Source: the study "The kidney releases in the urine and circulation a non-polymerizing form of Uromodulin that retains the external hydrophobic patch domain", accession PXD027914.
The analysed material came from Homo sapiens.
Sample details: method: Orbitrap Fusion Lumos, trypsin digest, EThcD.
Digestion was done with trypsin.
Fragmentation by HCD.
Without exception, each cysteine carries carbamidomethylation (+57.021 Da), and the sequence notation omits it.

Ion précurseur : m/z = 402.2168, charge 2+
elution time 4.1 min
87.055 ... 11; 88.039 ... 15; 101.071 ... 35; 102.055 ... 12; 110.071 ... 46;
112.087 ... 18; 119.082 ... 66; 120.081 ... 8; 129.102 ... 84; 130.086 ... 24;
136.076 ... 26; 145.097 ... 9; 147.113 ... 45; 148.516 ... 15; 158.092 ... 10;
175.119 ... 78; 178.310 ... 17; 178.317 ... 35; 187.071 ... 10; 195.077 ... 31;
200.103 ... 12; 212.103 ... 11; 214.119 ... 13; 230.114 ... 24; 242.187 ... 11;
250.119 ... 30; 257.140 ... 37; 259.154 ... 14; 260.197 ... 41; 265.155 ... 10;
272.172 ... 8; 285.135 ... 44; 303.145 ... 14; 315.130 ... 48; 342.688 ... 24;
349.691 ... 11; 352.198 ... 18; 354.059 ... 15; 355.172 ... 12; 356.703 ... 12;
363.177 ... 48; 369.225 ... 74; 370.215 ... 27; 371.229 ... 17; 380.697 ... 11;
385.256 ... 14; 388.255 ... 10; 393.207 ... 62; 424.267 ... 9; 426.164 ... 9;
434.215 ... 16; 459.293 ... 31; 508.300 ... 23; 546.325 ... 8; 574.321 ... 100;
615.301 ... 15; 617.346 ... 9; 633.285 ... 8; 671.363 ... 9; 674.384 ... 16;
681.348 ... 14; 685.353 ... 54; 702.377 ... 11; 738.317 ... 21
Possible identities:
#1 TQDAQLK: very high
Elemental formula: C33H58N10O13
Mass error: +0.7 ppm
Backbone bonds with an ion: 6 of 6
Taxon: Homo sapiens
Observed mass: 802.419 Da
Identified fragments:
87.055 ... 11 = ?; 88.039 ... 15 = Imm-D; 101.071 ... 35 = Imm-Q; 102.055 ... 12 = ?; 110.071 ... 46 = ?;
112.087 ... 18 = ?; 119.082 ... 66 = ?; 120.081 ... 8 = ?; 129.102 ... 84 = y(1)-H2O+; 130.086 ... 24 = y(1)-NH3+;
136.076 ... 26 = ?; 145.097 ... 9 = ?; 147.113 ... 45 = y(1)+; 148.516 ... 15 = ?; 158.092 ... 10 = ?;
175.119 ... 78 = ?; 178.310 ... 17 = ?; 178.317 ... 35 = ?; 187.071 ... 10 = ?; 195.077 ... 31 = ?;
200.103 ... 12 = ?; 212.103 ... 11 = b(2)-H2O+; 214.119 ... 13 = ?; 230.114 ... 24 = b(2)+; 242.187 ... 11 = y(2)-H2O+;
250.119 ... 30 = ?; 257.140 ... 37 = ?; 259.154 ... 14 = ?; 260.197 ... 41 = y(2)+; 265.155 ... 10 = ?;
272.172 ... 8 = ?; 285.135 ... 44 = ?; 303.145 ... 14 = ?; 315.130 ... 48 = int. QDA; 342.688 ... 24 = y(6)-H2O++;
349.691 ... 11 = ?; 352.198 ... 18 = ?; 354.059 ... 15 = ?; 355.172 ... 12 = ?; 356.703 ... 12 = ?;
363.177 ... 48 = ?; 369.225 ... 74 = ?; 370.215 ... 27 = ?; 371.229 ... 17 = y(3)-NH3+; 380.697 ... 11 = ?;
385.256 ... 14 = ?; 388.255 ... 10 = y(3)+; 393.207 ... 62 = precursor-H2O++; 424.267 ... 9 = ?; 426.164 ... 9 = ?;
434.215 ... 16 = ?; 459.293 ... 31 = y(4)+; 508.300 ... 23 = ?; 546.325 ... 8 = ?; 574.321 ... 100 = y(5)+;
615.301 ... 15 = ?; 617.346 ... 9 = ?; 633.285 ... 8 = ?; 671.363 ... 9 = ?; 674.384 ... 16 = ?;
681.348 ... 14 = ?; 685.353 ... 54 = y(6)-NH3+; 702.377 ... 11 = y(6)+; 738.317 ... 21 = ?